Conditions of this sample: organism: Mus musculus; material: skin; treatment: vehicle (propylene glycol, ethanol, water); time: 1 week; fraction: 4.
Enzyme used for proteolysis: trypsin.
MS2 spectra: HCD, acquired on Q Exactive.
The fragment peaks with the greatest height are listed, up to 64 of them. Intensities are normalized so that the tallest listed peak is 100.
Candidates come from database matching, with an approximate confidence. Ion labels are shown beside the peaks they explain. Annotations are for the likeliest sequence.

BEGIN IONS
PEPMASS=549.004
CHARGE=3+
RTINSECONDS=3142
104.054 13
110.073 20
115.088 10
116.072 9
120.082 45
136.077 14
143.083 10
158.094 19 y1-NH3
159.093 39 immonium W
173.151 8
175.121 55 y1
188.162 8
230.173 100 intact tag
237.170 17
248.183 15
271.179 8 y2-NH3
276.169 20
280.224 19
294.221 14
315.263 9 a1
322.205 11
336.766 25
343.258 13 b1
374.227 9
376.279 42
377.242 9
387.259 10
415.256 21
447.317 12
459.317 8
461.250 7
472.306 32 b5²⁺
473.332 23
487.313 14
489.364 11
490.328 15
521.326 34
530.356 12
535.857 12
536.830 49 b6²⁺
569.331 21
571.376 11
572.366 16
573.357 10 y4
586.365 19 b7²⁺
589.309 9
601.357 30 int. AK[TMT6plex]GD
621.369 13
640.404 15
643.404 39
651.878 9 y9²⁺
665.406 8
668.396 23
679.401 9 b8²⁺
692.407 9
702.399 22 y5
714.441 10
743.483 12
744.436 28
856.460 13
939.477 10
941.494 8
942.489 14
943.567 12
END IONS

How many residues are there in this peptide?
The peptide has 10 residues.

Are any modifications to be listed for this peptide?
The answer is yes: a TMT 6/10/11-plex tag on the N-terminus and a TMT 6/10/11-plex tag on K3.

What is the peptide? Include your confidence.
* [TMT6plex]-LAK[TMT6plex]GDEVWLR 0.99

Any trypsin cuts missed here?
1 left uncut: after K3.

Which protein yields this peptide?
Complement C1q tumor necrosis factor-related protein 3 (C1qtnf3, Q9ES30, Mus musculus), residues 212 to 221.

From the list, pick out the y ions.
y1, y4, y5 and y9.